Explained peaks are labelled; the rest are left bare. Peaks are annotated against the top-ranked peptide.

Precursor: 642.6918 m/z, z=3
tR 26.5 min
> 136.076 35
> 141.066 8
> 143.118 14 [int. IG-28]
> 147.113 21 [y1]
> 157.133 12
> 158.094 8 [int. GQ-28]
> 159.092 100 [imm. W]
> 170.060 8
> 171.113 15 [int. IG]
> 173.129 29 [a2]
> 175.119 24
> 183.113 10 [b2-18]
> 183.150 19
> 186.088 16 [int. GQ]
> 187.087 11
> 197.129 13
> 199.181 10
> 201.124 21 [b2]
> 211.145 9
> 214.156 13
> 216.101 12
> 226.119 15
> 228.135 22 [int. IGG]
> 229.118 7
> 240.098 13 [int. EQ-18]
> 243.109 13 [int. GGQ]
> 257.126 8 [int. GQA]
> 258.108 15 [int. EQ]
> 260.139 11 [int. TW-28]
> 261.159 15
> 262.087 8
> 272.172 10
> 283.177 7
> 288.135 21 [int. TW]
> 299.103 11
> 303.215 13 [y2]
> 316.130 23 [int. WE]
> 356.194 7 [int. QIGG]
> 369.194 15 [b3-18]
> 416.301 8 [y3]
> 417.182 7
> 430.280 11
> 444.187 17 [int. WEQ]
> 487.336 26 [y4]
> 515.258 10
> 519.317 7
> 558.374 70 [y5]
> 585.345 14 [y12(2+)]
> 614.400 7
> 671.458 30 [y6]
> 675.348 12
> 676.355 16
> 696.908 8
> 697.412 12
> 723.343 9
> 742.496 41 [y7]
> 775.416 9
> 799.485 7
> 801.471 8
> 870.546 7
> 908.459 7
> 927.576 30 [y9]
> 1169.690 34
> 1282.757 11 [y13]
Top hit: VTWEQIGGQGQAIAAIRK, 0.99
Mods: none
Chemical formula: C85H140N26O25
Calculated monoisotopic mass: 1925.0483 Da
Measured neutral mass: 1925.054 Da
Order taken from the database: V1-T2, W3-Q5, G7-Q9, G10-Q11

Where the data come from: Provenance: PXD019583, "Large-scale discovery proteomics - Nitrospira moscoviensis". Sampled organism(s): Nitrospira moscoviensis. Digestion of the proteins employed trypsin. The instrument used was Q Exactive.